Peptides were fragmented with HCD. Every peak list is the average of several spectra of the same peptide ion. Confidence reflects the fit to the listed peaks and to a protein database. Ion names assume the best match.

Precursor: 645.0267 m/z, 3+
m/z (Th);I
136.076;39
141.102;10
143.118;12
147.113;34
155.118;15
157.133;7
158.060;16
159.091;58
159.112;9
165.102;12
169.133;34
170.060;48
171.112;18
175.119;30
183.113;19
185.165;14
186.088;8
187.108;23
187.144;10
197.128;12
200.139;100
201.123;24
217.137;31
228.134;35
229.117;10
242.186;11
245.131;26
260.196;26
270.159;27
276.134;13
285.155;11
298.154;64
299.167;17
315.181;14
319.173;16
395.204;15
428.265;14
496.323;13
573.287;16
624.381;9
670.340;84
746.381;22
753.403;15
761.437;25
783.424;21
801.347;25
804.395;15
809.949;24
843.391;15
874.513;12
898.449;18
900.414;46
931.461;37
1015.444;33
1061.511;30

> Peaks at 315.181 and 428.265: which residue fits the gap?
The interval measures 113.084 and matches leucine or isoleucine (L/I), residue mass 113.084.

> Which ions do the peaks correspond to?
| m/z | ion |
|---|---|
| 147.113 | y1 |
| 159.091 | imm. W |
| 242.186 | y2-H2O |
| 260.196 | y2 |
| 298.154 | b2-NH3 |
| 315.181 | b2 |
| 428.265 | b3 |
| 496.323 | y4 |
| 624.381 | y5 |
| 753.403 | y13(2+) |
| 761.437 | y6 |
| 809.949 | y14(2+) |

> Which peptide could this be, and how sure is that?
WKLTQDSSLLHQHVLK
Assignment confidence: 0.99
Other possibilities: none in contention

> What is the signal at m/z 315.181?
The ion b2 gives the peak at m/z 315.181; it corresponds to the first 2 residues (WK), charge 1+.

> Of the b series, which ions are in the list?
b2 and b3.

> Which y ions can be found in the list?
y1, y2, y4, y5, y6, y13 and y14.